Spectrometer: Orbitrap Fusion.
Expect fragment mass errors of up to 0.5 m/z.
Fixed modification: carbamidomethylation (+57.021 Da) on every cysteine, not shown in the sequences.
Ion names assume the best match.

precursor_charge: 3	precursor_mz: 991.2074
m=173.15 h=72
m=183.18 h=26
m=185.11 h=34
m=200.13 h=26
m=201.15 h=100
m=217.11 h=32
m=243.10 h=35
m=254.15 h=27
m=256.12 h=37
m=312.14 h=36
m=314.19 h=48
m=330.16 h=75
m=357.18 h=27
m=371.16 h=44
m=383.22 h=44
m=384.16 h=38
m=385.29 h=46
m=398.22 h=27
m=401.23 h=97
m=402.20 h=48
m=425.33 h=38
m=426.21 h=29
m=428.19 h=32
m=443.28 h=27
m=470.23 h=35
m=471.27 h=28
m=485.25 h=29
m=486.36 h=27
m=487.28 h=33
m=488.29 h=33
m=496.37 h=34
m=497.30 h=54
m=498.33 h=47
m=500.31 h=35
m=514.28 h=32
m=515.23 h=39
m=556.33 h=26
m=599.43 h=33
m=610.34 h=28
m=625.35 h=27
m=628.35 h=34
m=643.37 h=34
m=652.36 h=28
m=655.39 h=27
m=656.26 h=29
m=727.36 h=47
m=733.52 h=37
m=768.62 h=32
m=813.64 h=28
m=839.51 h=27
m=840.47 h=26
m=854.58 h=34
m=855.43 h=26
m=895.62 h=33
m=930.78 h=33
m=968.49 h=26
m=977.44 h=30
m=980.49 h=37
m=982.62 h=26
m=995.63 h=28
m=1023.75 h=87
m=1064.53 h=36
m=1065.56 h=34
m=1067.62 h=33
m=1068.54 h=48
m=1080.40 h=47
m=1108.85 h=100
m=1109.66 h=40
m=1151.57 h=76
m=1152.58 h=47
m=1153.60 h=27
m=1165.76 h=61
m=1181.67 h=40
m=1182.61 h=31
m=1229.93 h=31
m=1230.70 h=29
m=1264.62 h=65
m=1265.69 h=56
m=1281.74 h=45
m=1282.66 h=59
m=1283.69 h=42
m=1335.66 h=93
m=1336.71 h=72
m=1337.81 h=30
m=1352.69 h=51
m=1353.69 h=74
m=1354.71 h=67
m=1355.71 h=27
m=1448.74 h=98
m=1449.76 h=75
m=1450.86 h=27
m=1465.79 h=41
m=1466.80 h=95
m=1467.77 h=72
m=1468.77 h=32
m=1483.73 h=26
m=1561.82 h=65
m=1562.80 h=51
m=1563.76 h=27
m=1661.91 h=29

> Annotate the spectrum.
173.15 -> a2; 183.18 -> b2-H2O; 201.15 -> b2; 312.14 -> b3-H2O; 330.16 -> b3; 371.16 -> y3; 383.22 -> b4-H2O; 401.23 -> b4; 500.31 -> y4; 514.28 -> b5; 599.43 -> y5; 625.35 -> b6-H2O; 643.37 -> b6; 652.36 -> y6-H2O; 727.36 -> y7; 840.47 -> y8; 854.58 -> b17²⁺; 930.78 -> y18²⁺; 977.44 -> y9; 1023.75 -> y20²⁺; 1064.53 -> y10; 1080.40 -> y21²⁺; 1108.85 -> y22²⁺; 1151.57 -> y11; 1152.58 -> y11 M+1; 1229.93 -> y24²⁺; 1264.62 -> y12; 1265.69 -> y12 M+1; 1335.66 -> y13; 1336.71 -> y13 M+1; 1448.74 -> y14; 1449.76 -> y14 M+1; 1561.82 -> y15; 1562.80 -> y15 M+1

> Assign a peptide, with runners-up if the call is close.
SLEAIELGLGEAQVILALSSHLGAVESEK(+8.01)
Confidence: 99%

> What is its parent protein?
Kinesin light chain 2 (KLC2, Q9H0B6), residues 64 to 92.

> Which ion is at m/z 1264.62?
That peak, m/z 1264.62, is y12: the last 12 residues (LSSHLGAVESEK), charge 1+.